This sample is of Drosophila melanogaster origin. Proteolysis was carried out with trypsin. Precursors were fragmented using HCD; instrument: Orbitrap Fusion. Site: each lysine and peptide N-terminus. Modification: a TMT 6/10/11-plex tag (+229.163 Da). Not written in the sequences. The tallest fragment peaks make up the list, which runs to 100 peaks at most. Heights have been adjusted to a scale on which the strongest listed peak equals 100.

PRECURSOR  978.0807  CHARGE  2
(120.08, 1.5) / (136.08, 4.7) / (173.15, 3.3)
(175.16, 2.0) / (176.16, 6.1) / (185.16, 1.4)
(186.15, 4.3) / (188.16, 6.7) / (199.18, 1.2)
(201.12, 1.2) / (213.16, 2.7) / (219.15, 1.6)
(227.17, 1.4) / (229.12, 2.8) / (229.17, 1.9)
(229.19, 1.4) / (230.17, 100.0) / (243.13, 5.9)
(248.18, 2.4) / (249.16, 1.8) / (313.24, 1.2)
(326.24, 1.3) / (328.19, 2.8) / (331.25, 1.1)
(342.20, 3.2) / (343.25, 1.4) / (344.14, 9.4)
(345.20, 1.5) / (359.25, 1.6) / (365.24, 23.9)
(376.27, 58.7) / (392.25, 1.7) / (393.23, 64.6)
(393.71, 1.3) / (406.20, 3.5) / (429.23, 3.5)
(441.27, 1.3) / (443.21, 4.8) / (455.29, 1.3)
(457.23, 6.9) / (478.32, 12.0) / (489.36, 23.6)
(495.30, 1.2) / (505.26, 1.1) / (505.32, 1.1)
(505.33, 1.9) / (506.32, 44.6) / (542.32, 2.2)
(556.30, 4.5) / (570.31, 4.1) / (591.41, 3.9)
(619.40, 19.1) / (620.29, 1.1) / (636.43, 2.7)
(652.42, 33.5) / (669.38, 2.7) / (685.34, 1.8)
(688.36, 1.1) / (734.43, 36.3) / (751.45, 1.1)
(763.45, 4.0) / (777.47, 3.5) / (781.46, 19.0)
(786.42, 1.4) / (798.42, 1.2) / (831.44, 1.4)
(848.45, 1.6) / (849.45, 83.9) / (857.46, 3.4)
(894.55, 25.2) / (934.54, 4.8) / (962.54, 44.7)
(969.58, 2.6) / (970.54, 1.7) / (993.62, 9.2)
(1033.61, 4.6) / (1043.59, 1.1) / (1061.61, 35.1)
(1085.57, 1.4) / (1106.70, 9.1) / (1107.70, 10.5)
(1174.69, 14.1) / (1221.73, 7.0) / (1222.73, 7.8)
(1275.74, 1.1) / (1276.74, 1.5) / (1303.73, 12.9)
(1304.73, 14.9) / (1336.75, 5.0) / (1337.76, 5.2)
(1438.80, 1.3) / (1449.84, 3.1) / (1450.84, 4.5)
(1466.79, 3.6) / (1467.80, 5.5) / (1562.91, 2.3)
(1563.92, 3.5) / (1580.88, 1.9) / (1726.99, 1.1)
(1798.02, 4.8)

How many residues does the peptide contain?
12 residues in total.

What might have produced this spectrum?
YLLDDLVLEYIK - near certain, 99%

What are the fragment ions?
136.08 [imm. Y] | 185.16 [int LV-28] | 199.18 [int LL-28] | 201.12 [int LD-28] | 213.16 [int LV] | 227.17 [int LL] | 229.12 [int LD] | 230.17 [whole tag] | 243.13 [int LE] | 326.24 [int LVL] | 328.19 [int DLV] | 342.20 [int LLD] | 344.14 [int LDD] | 359.25 [y1-17] | 365.24 [a1] | 376.27 [y1] | 393.23 [b1] | 406.20 [int LEY] | 441.27 [int DLVL] | 443.21 [int DDLV] | 455.29 [int LVLE] | 457.23 [int LLDD] | 478.32 [a2] | 489.36 [y2] | 505.26 [int VLEY] | 506.32 [b2] | 591.41 [a3] | 619.40 [b3] | 652.42 [y3] | 734.43 [b4] | 763.45 [y4-18] | 781.46 [y4] | 831.44 [b5-18] | 849.45 [b5] | 894.55 [y5] | 934.54 [a6] | 962.54 [b6] | 993.62 [y6] | 1033.61 [a7] | 1043.59 [b7-18] | 1061.61 [b7] | 1106.70 [y7] | 1107.70 [y7+i] | 1174.69 [b8] | 1221.73 [y8] | 1222.73 [y8+i] | 1275.74 [a9] | 1276.74 [a9+i] | 1303.73 [b9] | 1304.73 [b9+i] | 1336.75 [y9] | 1337.76 [y9+i] | 1438.80 [a10] | 1449.84 [y10] | 1450.84 [y10+i] | 1466.79 [b10] | 1467.80 [b10+i] | 1562.91 [y11] | 1563.92 [y11+i]

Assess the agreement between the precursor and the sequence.
Theoretical m/z 978.0789; mass error +1.8 ppm.

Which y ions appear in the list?
y1, y2, y3, y4, y5, y6, y7, y8, y9, y10 and y11.